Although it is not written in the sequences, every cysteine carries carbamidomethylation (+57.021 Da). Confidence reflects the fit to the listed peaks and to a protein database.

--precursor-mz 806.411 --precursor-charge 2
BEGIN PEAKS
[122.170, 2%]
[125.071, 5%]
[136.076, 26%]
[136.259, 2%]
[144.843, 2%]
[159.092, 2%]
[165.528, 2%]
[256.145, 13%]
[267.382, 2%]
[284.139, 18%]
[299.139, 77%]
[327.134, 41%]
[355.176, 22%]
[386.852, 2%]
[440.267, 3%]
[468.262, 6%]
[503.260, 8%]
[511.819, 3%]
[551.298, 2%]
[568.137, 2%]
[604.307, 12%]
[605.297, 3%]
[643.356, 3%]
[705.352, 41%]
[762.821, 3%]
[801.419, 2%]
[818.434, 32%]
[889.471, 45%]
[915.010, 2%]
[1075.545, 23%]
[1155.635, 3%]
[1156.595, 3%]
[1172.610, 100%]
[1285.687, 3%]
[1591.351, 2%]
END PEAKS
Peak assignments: {"y(5)": 503.260, "y(6)": 604.307, "y(7)": 705.352, "y(8)": 818.434, "y(9)": 889.471, "y(10)": 1075.545, "y(11)": 1172.610, "y(12)": 1285.687, "y(12) 2+": 643.356, "b(2)": 327.134, "y(8)-NH3": 801.419, "a(2)": 299.139, "int PW-CO": 256.145, "int PW": 284.139, "int PWA": 355.176, "int LPWA": 468.262, "immonium Y": 136.076, "immonium W": 159.092}
Peptide call: YYLPWAITTGNNAK (confident)
Calculated monoisotopic mass: 1610.8093 Da
Share of listed intensity explained: 92%
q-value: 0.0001
Species: Trichoplusia ni
Precursor neutral mass: 1610.807 Da

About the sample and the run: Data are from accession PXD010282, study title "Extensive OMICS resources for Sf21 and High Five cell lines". The study's record names Spodoptera frugiperda and Trichoplusia ni. Conditions of this sample: strain: High Five; material: cells; extract: tryptic peptides, high pH reversed-phase prefractionated; method: MaxQuant Andromeda peak list, HCD FTMS. The proteins were cleaved with trypsin. Charge deconvolution was applied to those fragments whose charge was readable.